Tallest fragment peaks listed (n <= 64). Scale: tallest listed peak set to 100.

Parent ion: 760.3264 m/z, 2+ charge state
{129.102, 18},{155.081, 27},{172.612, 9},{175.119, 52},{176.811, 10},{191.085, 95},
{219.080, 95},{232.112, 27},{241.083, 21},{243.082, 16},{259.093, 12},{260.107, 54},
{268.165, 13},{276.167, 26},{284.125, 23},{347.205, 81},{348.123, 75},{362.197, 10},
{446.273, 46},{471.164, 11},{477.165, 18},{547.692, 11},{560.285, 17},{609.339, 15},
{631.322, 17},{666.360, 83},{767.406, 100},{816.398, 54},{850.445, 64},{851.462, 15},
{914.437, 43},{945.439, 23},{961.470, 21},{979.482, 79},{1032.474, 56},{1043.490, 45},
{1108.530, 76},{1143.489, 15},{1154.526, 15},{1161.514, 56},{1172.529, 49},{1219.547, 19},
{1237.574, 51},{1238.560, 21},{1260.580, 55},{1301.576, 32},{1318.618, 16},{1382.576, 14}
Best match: M(+15.99)AEEEM(+15.99)TGYVATR
Conf.: firm, 99%
Formula: C61H98N16O25S2
Monoisotopic mass: 1518.6330 Da
Mass error: +3.4 ppm
Cleavages seen: 11 of 12
Order taken from the database: M1-A2
Interpreted peaks:
b2-CH4SO: 155.081
y1: 175.119
a2: 191.085
b2: 219.080
int(EE-H2O): 241.083
int(EE): 259.093
y2: 276.167
b3-CH4SO: 284.125
y3: 347.205
b3: 348.123
y4: 446.273
b4: 477.165
y5: 609.339
y6: 666.360
y7: 767.406
y8-CH4SO: 850.445
y8: 914.437
y9-CH4SO: 979.482
y9: 1043.490
y10-CH4SO: 1108.530
y10-H2O: 1154.526
y10: 1172.529
y11-CH4SO: 1237.574
y11: 1301.576

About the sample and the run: The peptides result from digestion with trypsin. Instrument = Orbitrap Fusion Lumos.